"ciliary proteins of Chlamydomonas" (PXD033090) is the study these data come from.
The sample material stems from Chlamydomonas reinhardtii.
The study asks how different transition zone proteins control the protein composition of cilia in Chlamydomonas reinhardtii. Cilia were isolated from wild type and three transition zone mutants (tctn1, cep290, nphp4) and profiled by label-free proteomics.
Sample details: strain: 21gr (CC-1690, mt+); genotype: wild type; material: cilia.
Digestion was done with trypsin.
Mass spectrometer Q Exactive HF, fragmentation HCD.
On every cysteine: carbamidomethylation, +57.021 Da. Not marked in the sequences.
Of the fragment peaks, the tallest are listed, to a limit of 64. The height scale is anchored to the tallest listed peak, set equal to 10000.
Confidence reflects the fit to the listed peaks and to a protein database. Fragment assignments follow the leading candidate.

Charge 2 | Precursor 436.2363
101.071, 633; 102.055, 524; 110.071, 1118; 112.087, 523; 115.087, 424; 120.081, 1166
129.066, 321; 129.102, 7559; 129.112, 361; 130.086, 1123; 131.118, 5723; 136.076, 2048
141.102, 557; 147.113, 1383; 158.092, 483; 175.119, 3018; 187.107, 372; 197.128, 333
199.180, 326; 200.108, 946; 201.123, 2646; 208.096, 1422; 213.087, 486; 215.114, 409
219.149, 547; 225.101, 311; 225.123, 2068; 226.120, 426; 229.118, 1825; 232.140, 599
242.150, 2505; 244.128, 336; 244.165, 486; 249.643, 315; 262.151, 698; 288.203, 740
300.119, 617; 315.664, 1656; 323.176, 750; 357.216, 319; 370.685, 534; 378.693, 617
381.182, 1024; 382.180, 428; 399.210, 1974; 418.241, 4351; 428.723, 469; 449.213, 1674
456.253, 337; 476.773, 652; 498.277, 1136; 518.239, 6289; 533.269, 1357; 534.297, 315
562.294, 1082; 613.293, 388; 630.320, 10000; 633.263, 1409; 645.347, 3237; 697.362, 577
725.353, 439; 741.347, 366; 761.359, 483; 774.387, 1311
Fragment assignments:
175.12 → y1 +R
232.14 → y2 +G
418.24 → y4 +SV
533.27 → y5 +D
630.32 → y6 +P
315.66 → y6 2+
242.15 → b2 +LQ
158.09 → y1-NH3
215.11 → y2-NH3
613.29 → y6-NH3
741.35 → y7-NH3
370.69 → y7-H2O 2+
225.12 → b2-NH3
226.12 → SVG-H2O internal
244.13 → SVG internal
300.12 → PDS internal
101.07 → imm. Q
112.09 → imm. R-NH3
129.11 → imm. R
Putative peptide: LQPDSVGR, probability 99%
Chemical formula: C36H62N12O13
Intensity explained: 35%
From protein: Uncharacterized protein (CHLRE_12g517050v5, A8J6A9)
Protein's organism: Chlamydomonas reinhardtii
Neutral mass: 870.458 Da
Order not shown by the fragments: L1-Q2, S5-V6
Probably co-isolated: VEFVHSR/2 at m/z 437.23, with b2 229.12, y2 262.15, y3 399.21, y4 498.28, y5 645.35, y6 774.39